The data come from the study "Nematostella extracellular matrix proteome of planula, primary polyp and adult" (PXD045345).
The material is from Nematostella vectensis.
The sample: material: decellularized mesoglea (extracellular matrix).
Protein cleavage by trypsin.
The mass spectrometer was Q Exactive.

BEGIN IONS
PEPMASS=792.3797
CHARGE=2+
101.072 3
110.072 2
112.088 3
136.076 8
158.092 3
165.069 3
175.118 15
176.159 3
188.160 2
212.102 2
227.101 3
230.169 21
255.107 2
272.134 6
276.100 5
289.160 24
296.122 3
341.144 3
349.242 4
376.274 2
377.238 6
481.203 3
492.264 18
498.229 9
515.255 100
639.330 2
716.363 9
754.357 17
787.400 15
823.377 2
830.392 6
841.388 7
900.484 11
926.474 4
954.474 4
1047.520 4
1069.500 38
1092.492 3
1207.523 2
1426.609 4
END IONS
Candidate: [TMT6plex]-FDFDSLDPENR - 0.99
Molecular formula: C67[13C]4H103N16[15N]O24; Source protein: Calponin-homology (CH) domain-containing protein (NEMVEDRAFT_v1g118436, A7SHE6); Taxon: Nematostella vectensis; Observed mass: 1582.745 Da; Residues the ladder does not order: P8-E9
Assignments: R-NH3 immonium at 112.09; y1-NH3 at 158.09; y1 at 175.12; int PE at 227.10; tag ion at 230.17; y2-NH3 at 272.13; y2 at 289.16; int PEN at 341.14; a1 at 349.24; b1 at 377.24; b2 at 492.26; y4-NH3 at 498.23; y4 at 515.26; b3 at 639.33; b4 at 754.36; b5-H2O at 823.38; y7 at 830.39; b5 at 841.39; a6 at 926.47; b6 at 954.47; b7 at 1069.50; y9 at 1092.49; y10 at 1207.52